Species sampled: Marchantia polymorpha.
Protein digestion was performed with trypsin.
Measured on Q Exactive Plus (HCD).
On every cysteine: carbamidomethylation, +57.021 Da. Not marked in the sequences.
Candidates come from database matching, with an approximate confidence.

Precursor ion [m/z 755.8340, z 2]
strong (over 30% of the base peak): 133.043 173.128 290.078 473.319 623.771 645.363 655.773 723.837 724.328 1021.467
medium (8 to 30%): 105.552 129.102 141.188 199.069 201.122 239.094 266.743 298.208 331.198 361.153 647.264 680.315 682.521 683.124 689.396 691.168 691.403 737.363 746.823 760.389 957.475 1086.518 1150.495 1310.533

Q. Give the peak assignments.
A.
m/z 129.102: y1-18
m/z 133.043: imm. C(cam)
m/z 173.128: a2
m/z 201.122: b2
m/z 290.078: internal CE
m/z 361.153: b3
m/z 473.319: y4
m/z 623.771: y11-64^2
m/z 645.363: y6
m/z 647.264: y11-17^2
m/z 655.773: y11^2
m/z 746.823: precursor-18^2
m/z 760.389: y7
m/z 957.475: y9-64
m/z 1021.467: y9
m/z 1086.518: y10-64
m/z 1310.533: y11

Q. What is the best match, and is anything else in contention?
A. SLCENM(ox)DGDGLRK 0.99

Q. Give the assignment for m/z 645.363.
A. Peak m/z 645.363 -> y6: the last 6 residues (GDGLRK), charge 1+.

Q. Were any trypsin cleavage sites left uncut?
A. No cut occurred after R12, so the count is 1.